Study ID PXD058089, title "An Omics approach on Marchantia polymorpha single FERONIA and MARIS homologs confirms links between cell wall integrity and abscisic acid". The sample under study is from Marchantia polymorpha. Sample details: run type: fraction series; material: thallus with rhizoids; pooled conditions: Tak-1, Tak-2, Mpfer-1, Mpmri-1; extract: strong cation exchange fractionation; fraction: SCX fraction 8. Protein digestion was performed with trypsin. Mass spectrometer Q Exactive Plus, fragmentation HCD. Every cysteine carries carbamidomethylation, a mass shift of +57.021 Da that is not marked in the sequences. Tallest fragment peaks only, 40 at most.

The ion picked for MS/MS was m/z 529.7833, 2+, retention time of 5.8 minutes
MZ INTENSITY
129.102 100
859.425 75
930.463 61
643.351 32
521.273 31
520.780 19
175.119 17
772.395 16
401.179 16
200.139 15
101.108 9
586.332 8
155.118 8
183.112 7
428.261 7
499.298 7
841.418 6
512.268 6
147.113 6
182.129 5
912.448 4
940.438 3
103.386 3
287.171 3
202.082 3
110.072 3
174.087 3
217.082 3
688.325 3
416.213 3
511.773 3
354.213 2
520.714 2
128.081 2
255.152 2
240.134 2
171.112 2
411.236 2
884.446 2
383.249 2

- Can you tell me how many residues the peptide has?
  The peptide is 11 residues long.

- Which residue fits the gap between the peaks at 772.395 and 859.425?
  It works out to 87.030, which fits serine (S) (residue mass 87.032).

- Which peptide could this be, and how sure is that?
  KASEGSAGPVR
Confidence: very strong
Could also be: none

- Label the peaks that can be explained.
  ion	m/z
y9	859.425
y10	930.463
y7	643.351
precursor-NH3++	521.273
precursor-H2O++	520.780
y1	175.119
y8	772.395
b2	200.139
a1	101.108
y6	586.332
b2-NH3	183.112
y4	428.261
y5	499.298
y9-H2O	841.418
b2-H2O	182.129
y10-H2O	912.448
b3	287.171
internal SE	217.082
b8	688.325
b4	416.213
y3-NH3	354.213
y4-NH3	411.236
b10	884.446

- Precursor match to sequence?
  Theory gives m/z 529.7831; the error is then +0.4 ppm.

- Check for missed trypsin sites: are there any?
  It contains 1, located after K1.

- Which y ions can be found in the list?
  y1, y4, y5, y6, y7, y8, y9 and y10.